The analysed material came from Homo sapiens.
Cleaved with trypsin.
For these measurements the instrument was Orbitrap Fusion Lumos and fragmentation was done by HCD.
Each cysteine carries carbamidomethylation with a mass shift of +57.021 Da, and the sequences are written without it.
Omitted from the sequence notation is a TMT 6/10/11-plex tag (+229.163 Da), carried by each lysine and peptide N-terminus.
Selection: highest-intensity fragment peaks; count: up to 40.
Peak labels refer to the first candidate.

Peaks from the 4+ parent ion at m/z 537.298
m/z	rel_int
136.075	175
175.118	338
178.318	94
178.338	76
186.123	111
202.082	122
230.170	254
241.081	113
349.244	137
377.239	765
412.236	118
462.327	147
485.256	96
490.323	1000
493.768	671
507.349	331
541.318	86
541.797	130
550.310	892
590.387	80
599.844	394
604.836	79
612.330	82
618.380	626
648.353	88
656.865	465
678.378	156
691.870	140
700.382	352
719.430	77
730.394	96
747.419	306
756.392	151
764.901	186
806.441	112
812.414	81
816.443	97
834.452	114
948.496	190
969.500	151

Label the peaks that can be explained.
y1 +R (175.118), y6++ (412.236), y7++ +Y (493.768), y8++ +L (550.310), y9++ +V (599.844), y10++ +N (656.865), y11++ +S (700.382), y12++ +E (764.901), b1 +F (377.239), b2 +L (490.323), b3 +Q (618.380), b4 +E (747.419), b5 +S (834.452), b6 +N (948.496), y4-NH3 (541.318), y5-NH3 (678.378), y6-NH3 (806.441), y7-NH3 (969.500), y7-NH3++ (485.256), y8-NH3++ (541.797), y10-NH3++ (648.353), y11-NH3++ (691.870), y12-NH3++ (756.392), b4-NH3 (730.394), b5-H2O (816.443), a1 (349.244), a2 (462.327), a3 (590.387), a4 (719.430), int. SN (202.082), imm. Y (136.075), intact tag (230.170)

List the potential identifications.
{"FLQESNVLYQHNLRR": 0.99}

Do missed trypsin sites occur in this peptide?
After R14; 1 in total.

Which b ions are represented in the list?
b1, b2, b3, b4, b5 and b6.

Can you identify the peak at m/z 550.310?
m/z 550.310 is identified as y8++, representing the last 8 residues (LYQHNLRR), charge 2+.

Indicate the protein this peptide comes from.
Signal transducer and activator of transcription 3 (STAT3, P40763), residues 71 to 85.